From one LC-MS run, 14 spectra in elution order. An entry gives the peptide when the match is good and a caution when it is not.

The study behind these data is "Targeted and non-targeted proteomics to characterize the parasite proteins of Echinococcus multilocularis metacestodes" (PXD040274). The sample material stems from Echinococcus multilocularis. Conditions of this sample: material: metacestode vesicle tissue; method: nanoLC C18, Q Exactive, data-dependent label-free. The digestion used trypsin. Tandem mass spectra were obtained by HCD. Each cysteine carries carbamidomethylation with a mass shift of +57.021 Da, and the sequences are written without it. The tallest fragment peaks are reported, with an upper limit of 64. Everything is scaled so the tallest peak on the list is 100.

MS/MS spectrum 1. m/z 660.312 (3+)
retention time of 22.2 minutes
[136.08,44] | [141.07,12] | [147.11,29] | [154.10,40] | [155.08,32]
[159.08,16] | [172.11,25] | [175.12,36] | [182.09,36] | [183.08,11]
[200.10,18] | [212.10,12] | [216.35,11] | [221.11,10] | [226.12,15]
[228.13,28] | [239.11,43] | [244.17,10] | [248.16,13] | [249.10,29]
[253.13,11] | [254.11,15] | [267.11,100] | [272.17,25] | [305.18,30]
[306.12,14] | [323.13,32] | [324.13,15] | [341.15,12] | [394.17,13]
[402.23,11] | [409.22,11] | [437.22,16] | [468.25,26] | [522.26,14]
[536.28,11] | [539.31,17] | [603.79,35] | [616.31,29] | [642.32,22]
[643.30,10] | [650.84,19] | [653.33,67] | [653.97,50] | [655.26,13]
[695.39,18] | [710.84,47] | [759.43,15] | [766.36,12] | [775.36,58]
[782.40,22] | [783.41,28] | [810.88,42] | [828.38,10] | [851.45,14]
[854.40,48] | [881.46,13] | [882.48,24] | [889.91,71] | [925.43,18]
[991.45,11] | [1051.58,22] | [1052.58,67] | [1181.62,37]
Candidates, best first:
#1 QAASAEDVYNNCVAGRPR isolated at M+1, firm
Explained intensity: 47% | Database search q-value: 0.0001 | Protein match: LMBR1 domain containing protein 2 (EmuJ_000482300, A0A068Y377) | Protein positions: 212-229 | Order not fixed by the main ion series: N10-R16
What each peak is:
136.08	Y immonium
141.07	internal-AS-H2O
159.08	internal-AS
172.11	a2+
175.12	y1+
182.09	b2-H2O+
183.08	b2-NH3+
200.10	b2+
228.13	internal-VAG
253.13	b3-H2O+
254.11	b3-NH3+
272.17	y2+
341.15	b4-NH3+
522.26	y9++
539.31	y5-NH3+
603.79	y10++
653.33	y11++
653.97	precursor-H2O+++
655.26	b7-H2O+
710.84	y12++
766.36	y13-H2O++
775.36	y13++
810.88	y14++
854.40	y15++
889.91	y16++
925.43	y17++

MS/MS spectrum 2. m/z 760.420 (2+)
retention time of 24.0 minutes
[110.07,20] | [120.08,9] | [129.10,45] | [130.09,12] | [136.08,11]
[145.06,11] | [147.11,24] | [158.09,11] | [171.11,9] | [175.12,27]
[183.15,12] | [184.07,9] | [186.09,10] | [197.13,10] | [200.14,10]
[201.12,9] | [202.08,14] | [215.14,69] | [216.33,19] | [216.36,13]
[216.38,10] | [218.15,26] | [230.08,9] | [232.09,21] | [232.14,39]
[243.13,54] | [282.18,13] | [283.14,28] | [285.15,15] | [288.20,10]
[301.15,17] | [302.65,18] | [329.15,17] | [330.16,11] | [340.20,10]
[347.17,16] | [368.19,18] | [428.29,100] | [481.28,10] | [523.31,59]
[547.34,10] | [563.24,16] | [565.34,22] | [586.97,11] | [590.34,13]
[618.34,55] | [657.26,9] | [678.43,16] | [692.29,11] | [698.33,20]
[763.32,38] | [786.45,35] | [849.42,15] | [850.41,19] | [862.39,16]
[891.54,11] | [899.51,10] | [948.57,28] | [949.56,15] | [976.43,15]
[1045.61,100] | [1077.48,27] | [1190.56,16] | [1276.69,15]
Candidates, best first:
#1 LESGSPGGGVLHPLAK isolated at M+1, firm
Explained intensity: 50% | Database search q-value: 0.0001 | Protein match: Dymeclin (EmuJ_001079200, A0A068YEV3) | Protein positions: 273-288 | Order not fixed by the main ion series: L1-E2, G4-S5, P6-G7, G8-V10, P13-L14
What each peak is:
110.07	H immonium
129.10	y1-H2O+
130.09	y1-NH3+
145.06	internal-SG
147.11	y1+
200.14	y2-H2O+
201.12	y2-NH3+
215.14	a2+
218.15	y2+
232.09	internal-SGS
243.13	b2+
282.18	internal-PLA
329.15	internal-SGSP
330.16	b3+
368.19	internal-PGGGV
428.29	y4+
481.28	internal-PGGGVL
523.31	y11++
565.34	y5+
678.43	y6+
891.54	y9+
1045.61	y11+
1276.69	y14+

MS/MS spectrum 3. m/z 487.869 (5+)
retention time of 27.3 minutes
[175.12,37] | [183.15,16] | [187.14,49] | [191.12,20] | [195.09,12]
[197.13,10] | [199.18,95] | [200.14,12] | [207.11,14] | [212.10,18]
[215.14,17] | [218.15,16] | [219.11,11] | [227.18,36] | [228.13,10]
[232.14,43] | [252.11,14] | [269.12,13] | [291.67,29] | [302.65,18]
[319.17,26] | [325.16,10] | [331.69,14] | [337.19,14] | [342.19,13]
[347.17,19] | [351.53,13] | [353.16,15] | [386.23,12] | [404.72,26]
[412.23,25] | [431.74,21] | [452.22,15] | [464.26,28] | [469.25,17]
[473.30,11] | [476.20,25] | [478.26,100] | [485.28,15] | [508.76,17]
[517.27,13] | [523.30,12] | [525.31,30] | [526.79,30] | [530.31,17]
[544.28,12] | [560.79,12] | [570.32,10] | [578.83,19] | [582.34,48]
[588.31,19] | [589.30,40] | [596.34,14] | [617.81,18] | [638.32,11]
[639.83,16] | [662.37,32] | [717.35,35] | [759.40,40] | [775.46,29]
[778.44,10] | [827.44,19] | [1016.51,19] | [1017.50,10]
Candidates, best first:
#1 TGGHVVTRFPPEPNGILHIGHAK isolated at M+1, firm
Explained intensity: 36% | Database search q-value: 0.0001 | Protein match: glutamine--tRNA ligase (EmuJ_000248300, A0A087W1R7) | Protein positions: 44-66 | Order not fixed by the main ion series: T1-H4, V6-R8, P11-E12, N14-I16, G20-H21, A22-K23
What each peak is:
200.14	y2-H2O+
218.15	y2+
252.11	internal-GGH
269.12	internal-PNG
319.17	b9+++
325.16	a4+
331.69	y6++
351.53	b10+++
353.16	b4+
386.23	y11+++
404.72	b8++
412.23	y4+
452.22	b5+
469.25	b9-H2O++
478.26	b9++
525.31	y5+
526.79	b10++
530.31	y10++
570.32	y11-NH3++
578.83	y11++
639.83	b12++
662.37	y6+
775.46	y7+

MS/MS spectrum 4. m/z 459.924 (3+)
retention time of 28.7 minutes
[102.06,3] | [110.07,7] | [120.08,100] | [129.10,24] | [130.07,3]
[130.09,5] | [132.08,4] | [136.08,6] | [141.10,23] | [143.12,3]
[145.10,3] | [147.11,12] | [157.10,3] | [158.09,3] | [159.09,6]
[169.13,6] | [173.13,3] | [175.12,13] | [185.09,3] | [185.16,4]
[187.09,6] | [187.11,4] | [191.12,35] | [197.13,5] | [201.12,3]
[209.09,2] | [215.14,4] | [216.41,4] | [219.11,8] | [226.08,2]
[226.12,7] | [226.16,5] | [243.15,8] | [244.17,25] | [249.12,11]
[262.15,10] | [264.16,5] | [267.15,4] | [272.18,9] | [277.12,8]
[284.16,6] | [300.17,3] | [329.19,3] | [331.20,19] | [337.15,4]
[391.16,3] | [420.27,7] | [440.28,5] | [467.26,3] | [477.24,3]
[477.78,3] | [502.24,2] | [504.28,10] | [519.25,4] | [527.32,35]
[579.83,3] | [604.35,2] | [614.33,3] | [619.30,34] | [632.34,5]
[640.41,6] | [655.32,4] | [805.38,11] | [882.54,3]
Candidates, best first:
#1 AFFENKIPVSPK isolated at M+1, firm
Explained intensity: 60% | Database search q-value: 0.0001 | Protein match: Exocyst complex component 3 (EmuJ_000970300, A0A068YBW3) | Protein positions: 651-662 | Order not fixed by the main ion series: A1-F2, F3-E4, N5-K6, P8-V9
What each peak is:
102.06	E immonium
120.08	F immonium
129.10	y1-H2O+
130.09	y1-NH3+
147.11	y1+
157.10	y3-H2O++
169.13	internal-PV-CO
185.09	internal-SP
187.11	internal-VS
191.12	a2+
197.13	internal-PV
219.11	b2+
226.16	y2-H2O+
243.15	internal-NK
244.17	y2+
249.12	internal-FE-CO
264.16	y5++
277.12	internal-FE
284.16	internal-PVS
331.20	y3+
391.16	internal-FEN
519.25	internal-FENK
527.32	y5+
579.83	y10++
640.41	y6+
882.54	y8+

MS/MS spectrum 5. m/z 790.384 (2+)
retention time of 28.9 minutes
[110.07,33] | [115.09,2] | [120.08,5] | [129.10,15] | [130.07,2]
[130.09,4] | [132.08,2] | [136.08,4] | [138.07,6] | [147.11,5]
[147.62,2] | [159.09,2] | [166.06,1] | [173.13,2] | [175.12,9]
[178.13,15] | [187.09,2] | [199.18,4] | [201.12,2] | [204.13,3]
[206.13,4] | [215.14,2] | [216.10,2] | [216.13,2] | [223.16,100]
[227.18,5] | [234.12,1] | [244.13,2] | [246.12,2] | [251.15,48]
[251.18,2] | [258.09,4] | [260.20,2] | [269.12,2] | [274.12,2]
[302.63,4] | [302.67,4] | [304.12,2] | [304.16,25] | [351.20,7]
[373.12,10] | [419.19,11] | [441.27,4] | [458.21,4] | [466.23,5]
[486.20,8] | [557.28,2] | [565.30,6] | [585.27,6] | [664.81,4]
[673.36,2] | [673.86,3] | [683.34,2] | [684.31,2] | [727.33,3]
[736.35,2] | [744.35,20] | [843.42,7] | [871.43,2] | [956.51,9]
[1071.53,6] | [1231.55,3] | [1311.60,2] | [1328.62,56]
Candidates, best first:
#1 HIPCDIVPIDDER isolated at M+1, firm
Explained intensity: 70% | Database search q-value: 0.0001 | Protein match: Filamin (EmuJ_000859700, A0A068YFL8) | Protein positions: 1797-1809 | Order not fixed by the main ion series: H1-I2, P3-C4, P8-D10
What each peak is:
110.07	H immonium
175.12	y1+
223.16	a2+
251.15	b2+
258.09	internal-PC
304.16	y2+
373.12	internal-PCD
419.19	y3+
486.20	internal-IPCD
585.27	internal-PCDIV
664.81	y11++
736.35	b6+
744.35	y6+
843.42	y7+
956.51	y8+
1071.53	y9+
1311.60	y11-NH3+
1328.62	y11+

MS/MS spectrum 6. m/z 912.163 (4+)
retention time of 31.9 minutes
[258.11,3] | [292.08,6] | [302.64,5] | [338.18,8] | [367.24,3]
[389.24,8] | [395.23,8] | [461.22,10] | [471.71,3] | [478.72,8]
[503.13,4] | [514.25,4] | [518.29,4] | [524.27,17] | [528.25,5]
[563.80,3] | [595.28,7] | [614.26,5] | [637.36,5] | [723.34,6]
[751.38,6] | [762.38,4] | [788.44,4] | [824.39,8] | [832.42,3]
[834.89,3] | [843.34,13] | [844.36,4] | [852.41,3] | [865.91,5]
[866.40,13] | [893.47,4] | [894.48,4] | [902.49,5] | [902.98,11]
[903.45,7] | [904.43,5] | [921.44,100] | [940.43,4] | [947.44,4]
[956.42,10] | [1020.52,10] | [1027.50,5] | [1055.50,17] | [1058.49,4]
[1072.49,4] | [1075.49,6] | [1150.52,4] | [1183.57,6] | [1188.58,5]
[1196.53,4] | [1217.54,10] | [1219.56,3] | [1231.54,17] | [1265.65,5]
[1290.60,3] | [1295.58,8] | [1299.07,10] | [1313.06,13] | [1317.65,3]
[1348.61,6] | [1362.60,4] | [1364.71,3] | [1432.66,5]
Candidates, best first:
#1 GQREPCDIVPNMDRPNTYSCAYVPTQAGEYR isolated at M+1, good
Explained intensity: 56% | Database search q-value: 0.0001 | Protein match: Filamin (EmuJ_000716400, A0A068YBP2) | Protein positions: 398-428 | Order not fixed by the main ion series: Q2-D7, P10-R14, P15-N16, T17-Y18, S19-A21, A27-E29, Y30-R31
What each peak is:
338.18	y2+
461.22	y8++
478.72	b8++
528.25	b9++
595.28	y5+
723.34	y6+
824.39	y7+
834.89	b14++
843.34	b7+
904.43	y8-NH3+
921.44	y8+
940.43	b16++
956.42	b8+
1020.52	y9+
1027.50	a9+
1055.50	b9+
1058.49	y18-NH3++
1072.49	b18++
1183.57	y10+
1196.53	y30+++
1231.54	b21++
1295.58	y22++
1313.06	b22++
1362.60	b23++

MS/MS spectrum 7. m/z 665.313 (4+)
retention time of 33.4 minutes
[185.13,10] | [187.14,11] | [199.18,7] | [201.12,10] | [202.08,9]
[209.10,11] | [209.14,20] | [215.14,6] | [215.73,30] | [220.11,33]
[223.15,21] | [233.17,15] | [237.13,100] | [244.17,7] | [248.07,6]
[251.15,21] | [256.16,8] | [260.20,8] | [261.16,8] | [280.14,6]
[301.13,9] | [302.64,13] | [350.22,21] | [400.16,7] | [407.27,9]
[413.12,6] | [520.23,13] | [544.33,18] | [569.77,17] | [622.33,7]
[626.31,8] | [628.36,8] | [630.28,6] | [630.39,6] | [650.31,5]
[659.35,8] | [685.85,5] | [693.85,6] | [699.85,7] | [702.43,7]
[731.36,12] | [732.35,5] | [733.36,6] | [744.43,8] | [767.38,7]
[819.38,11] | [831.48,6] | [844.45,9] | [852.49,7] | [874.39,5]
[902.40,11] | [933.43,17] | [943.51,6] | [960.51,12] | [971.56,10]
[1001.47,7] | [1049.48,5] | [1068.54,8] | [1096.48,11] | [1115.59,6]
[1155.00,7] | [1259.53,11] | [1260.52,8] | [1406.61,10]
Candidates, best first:
#1 VHISNASEYHLFYYNCDHFLK isolated at M+1, firm
Explained intensity: 54% | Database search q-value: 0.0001 | Protein match: Expressed conserved protein (EmuJ_000573000, A0A068Y567) | Protein positions: 138-158 | Order not fixed by the main ion series: V1-H2, S4-A6, S7-Y9, L20-K21
What each peak is:
201.12	internal-IS
202.08	internal-SN
209.14	a2+
223.15	internal-HI-CO
233.17	internal-LF-CO
237.13	b2+
251.15	internal-HI
260.20	y2+
261.16	internal-LF
301.13	internal-YH
350.22	b3+
400.16	internal-DHF
407.27	y3+
413.12	internal-CDH
544.33	y4+
569.77	b10++
622.33	b6+
626.31	b11++
630.28	y9++
659.35	y5+
699.85	b12++
819.38	y6+
933.43	y7+
1001.47	b9+
1096.48	y8+
1259.53	y9+
1406.61	y10+

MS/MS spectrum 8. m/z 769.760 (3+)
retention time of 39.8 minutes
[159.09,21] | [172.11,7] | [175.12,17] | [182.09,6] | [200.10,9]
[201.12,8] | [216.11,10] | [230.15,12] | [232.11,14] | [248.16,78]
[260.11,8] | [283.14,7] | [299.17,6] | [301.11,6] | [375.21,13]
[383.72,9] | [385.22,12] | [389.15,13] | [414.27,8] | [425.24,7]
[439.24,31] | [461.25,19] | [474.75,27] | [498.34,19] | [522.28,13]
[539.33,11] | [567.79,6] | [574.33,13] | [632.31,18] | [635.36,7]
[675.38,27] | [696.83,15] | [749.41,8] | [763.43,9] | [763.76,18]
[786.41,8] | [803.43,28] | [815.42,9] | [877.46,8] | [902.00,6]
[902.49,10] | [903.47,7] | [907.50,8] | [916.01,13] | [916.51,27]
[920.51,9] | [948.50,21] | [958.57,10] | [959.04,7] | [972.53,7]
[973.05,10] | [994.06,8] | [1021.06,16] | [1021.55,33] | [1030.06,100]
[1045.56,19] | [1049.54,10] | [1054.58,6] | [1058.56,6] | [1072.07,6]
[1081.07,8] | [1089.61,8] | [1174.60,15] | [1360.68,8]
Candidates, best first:
#1 QAVETFRPFFRPVAIALDTK isolated at M+1, fair
What each peak is:
172.11	a2+
182.09	b2-H2O+
200.10	b2+
230.15	y2-H2O+
248.16	y2+
299.17	b3+
763.43	precursor-H2O+++
763.76	precursor-NH3+++
815.42	b14-NH3++
907.50	b16-NH3++
916.01	b16++
916.51	b16++ M+1
1021.06	b18-H2O++
1021.55	b18-NH3++
1030.06	b18++
1072.07	b19-NH3++
1089.61	y19++

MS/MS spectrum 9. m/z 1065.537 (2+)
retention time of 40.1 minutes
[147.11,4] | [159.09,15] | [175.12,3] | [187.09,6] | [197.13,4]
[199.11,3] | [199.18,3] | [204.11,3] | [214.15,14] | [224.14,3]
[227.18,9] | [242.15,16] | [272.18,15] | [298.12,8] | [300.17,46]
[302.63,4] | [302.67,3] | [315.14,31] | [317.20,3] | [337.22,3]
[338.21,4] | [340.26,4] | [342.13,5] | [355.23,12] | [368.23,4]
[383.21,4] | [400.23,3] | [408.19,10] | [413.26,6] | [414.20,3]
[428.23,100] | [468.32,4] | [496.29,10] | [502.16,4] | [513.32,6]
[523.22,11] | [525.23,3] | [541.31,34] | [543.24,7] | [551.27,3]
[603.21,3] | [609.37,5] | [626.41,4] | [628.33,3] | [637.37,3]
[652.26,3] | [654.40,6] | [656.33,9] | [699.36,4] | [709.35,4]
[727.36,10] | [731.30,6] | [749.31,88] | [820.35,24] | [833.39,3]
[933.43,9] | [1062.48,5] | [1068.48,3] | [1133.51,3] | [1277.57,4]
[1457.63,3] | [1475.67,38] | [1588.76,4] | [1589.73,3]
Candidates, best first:
#1 LWQILPTGSAELAPEDCTK isolated at M+1, firm
Explained intensity: 80% | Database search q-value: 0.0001 | Protein match: Fascin 2 (EmuJ_000181100, A0A087W040) | Protein positions: 378-396 | Order not fixed by the main ion series: L1-W2, P6-T7, G8-S9, C17-T18
What each peak is:
147.11	y1+
159.09	W immonium
199.11	internal-PT
199.18	internal-IL-CO
214.15	internal-QI-CO
227.18	internal-IL
242.15	internal-QI
272.18	a2+
300.17	b2+
315.14	internal-WQ
342.13	internal-PED
355.23	internal-QIL
400.23	a3+
408.19	y3+
414.20	internal-PTGSA
428.23	b3+
513.32	a4+
523.22	y4+
541.31	b4+
543.24	internal-PTGSAE
603.21	internal-PEDCT
637.37	b5-NH3+
652.26	y5+
654.40	b5+
731.30	y6-H2O+
749.31	y6+
820.35	y7+
933.43	y8+
1062.48	y9+
1133.51	y10+
1277.57	y12+
1475.67	y14+
1588.76	y15+

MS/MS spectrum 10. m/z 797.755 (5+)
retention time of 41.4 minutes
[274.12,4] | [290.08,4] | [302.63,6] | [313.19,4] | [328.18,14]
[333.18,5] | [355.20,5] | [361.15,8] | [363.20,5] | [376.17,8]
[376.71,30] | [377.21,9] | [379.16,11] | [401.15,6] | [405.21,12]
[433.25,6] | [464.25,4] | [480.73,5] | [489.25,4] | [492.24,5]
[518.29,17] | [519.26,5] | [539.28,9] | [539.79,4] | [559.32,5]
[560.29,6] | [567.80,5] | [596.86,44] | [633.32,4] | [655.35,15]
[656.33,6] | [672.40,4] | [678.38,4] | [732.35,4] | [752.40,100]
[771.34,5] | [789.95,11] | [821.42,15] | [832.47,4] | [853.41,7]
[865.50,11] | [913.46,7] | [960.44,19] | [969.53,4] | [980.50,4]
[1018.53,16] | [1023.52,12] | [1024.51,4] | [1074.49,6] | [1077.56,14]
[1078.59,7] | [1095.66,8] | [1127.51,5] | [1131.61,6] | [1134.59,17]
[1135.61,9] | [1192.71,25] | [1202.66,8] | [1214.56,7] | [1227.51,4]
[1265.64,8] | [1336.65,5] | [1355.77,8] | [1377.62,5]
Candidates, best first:
#1 YTNLYGMHGYDNEESDMHPFMLAMGPDIPHLTER isolated at M+3, good
Explained intensity: 50% | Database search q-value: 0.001 | Protein match: Ectonucleotide pyrophosphatase:phosphodiesterase (EmuJ_001136200, A0A068YFN7) | Protein positions: 341-374 | Order not fixed by the main ion series: Y1-N3, Y5-L22, T32-R34
What each peak is:
328.18	y5++
361.15	b3-H2O+
376.17	internal-PFM
376.71	y6++
379.16	b3+
401.15	internal-MGPD
405.21	y3+
433.25	y7++
464.25	a4+
489.25	internal-PFML
492.24	b4+
518.29	y4+
539.28	y9++
560.29	internal-PFMLA
567.80	y10++
633.32	y11++
655.35	y5+
752.40	y6+
865.50	y7+
980.50	y8+
1077.56	y9+
1134.59	y10+
1265.64	y11+
1336.65	y12+

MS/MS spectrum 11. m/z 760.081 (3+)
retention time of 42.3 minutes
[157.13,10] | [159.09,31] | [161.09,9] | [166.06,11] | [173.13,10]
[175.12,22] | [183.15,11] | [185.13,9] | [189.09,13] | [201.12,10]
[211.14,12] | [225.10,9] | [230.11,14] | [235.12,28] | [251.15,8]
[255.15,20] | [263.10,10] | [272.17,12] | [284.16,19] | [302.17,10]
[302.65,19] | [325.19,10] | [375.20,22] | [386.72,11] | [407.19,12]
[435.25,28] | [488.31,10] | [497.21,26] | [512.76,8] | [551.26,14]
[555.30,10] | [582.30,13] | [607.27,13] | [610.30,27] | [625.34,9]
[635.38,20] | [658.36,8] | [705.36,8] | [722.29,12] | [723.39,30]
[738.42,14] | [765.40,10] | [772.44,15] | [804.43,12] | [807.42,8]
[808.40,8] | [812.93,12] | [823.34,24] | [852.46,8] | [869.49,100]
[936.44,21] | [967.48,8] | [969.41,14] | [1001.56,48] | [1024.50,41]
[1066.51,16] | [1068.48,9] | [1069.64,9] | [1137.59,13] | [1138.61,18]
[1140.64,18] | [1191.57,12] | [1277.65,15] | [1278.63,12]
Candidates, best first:
#1 TSLVSHINDGLASIPHFDLLK isolated at M+1, firm
Explained intensity: 45% | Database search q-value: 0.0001 | Protein match: Microtubule associated protein 1A (EmuJ_000733000, A0A068Y5F7) | Protein positions: 20-40 | Order not fixed by the main ion series: T1-S2, V4-H6, A12-I14, D18-K21
What each peak is:
161.09	a2+
189.09	b2+
284.16	b3-H2O+
302.17	b3+
386.72	y6++
435.25	y7++
488.31	y4+
497.21	internal-PHFD
512.76	b10++
610.30	internal-PHFDL
625.34	b6+
635.38	y5+
723.39	internal-PHFDLL
738.42	b7+
772.44	y6+
812.93	b16-H2O++
852.46	b8+
869.49	y7+
967.48	b9+
1024.50	b10+
1137.59	b11+
1140.64	y10+
1277.65	b13-H2O+
1278.63	b13-NH3+

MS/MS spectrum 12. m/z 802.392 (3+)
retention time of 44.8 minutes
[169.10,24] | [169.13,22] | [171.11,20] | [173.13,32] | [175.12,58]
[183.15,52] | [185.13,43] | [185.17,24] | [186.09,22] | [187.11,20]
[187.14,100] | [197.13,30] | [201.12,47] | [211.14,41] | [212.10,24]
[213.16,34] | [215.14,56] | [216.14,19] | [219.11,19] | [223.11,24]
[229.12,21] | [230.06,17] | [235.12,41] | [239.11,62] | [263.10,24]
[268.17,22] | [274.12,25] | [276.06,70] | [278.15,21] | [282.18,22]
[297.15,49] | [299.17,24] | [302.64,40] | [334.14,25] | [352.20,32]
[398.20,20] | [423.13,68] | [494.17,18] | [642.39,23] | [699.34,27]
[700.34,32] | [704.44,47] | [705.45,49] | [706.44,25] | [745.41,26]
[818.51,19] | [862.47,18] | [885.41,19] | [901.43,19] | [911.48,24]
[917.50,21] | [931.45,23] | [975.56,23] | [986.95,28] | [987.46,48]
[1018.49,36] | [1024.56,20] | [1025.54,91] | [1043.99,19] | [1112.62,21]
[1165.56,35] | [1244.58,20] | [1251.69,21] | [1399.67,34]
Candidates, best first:
#1 CDFALVLSVPHFSPEIANEMK isolated at M+1, good
Explained intensity: 16% | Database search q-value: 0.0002 | Protein match: dihydropyrimidinase (EmuJ_000953200, A0A068YI05) | Protein positions: 124-144 | Order not fixed by the main ion series: C1-D2, L5-V9, P10-H11, P14-E19, M20-K21
What each peak is:
276.06	b2+
278.15	y2+
423.13	b3+
494.17	b4+
700.34	y12++
931.45	y8+
1018.49	y9+
1165.56	y10+
1399.67	y12+

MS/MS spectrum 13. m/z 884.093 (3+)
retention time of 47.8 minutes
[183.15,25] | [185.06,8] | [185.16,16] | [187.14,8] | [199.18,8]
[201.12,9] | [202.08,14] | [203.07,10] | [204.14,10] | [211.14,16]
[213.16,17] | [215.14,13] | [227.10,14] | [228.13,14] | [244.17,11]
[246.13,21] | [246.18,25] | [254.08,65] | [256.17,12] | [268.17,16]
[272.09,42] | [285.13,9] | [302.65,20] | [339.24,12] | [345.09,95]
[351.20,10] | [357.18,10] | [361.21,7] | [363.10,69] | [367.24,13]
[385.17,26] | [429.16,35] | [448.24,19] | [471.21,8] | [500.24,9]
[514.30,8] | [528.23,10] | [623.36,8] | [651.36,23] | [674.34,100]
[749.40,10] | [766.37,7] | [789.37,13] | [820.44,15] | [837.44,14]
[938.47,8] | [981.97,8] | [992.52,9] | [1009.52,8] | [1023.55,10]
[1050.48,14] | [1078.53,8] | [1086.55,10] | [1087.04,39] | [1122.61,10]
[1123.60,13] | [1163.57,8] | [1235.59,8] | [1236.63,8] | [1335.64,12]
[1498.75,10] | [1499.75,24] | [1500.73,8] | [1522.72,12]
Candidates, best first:
#1 DSCLPIGVFHWTALNFDPESDVK isolated at M+3, firm
Explained intensity: 47% | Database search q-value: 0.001 | Protein match: Non lysosomal glucosylceramidase (EmuJ_000876700, A0A068YFZ6) | Protein positions: 199-221 | Order not fixed by the main ion series: D1-S2, P5-W11, T12-A13, N15-F16, P18-E19, V22-K23
What each peak is:
185.06	b2-H2O+
203.07	b2+
246.18	y2+
268.17	internal-PIG
345.09	b3-H2O+
361.21	y3+
363.10	b3+
367.24	internal-PIGV
429.16	internal-DPES
448.24	y4+
471.21	internal-FHW
514.30	internal-PIGVF
528.23	internal-PESDV
651.36	internal-PIGVFH
674.34	y6+
789.37	y7+
1050.48	y9+
1086.55	y19++
1087.04	y19++ M+1
1163.57	y10+
1335.64	y12+

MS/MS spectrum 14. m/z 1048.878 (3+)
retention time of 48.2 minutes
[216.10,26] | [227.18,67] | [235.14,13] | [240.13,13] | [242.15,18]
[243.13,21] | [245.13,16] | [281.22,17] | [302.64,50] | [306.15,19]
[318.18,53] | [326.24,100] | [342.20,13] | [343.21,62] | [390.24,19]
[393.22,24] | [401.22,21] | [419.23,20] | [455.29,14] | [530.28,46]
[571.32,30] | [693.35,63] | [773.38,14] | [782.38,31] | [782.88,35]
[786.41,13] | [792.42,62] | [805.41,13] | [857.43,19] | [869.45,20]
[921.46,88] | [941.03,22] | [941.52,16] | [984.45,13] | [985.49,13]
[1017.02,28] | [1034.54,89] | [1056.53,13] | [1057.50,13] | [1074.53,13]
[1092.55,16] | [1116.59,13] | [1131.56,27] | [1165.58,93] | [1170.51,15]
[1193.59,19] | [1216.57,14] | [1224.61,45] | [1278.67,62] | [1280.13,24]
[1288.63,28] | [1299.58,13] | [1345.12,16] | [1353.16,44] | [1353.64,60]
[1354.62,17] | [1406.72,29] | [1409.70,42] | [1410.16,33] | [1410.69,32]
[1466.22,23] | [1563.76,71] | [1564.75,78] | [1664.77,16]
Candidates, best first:
#1 VLLLEQWNDRNENLQLMLEVYHFAR isolated at M+1, firm
Explained intensity: 52% | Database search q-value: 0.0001 | Protein match: Spectrin beta chain (EmuJ_000849000, A0A068YF82) | Protein positions: 1997-2021 | Order not fixed by the main ion series: V1-L2, R10-L14, F23-R25
What each peak is:
227.18	internal-LL
242.15	internal-LQ
243.13	internal-LE
245.13	internal-LM
326.24	b3+
342.20	internal-LEV
393.22	y3+
530.28	y4+
693.35	y5+
792.42	y6+
869.45	b14++
921.46	y7+
1017.02	y16++
1034.54	y8+
1074.53	y17++
1131.56	y18++
1165.58	y9+
1224.61	y19++
1278.67	y10+
1280.13	y20-NH3++
1288.63	y20++
1353.16	y21++
1406.72	y11+
1409.70	y22++
1466.22	y23++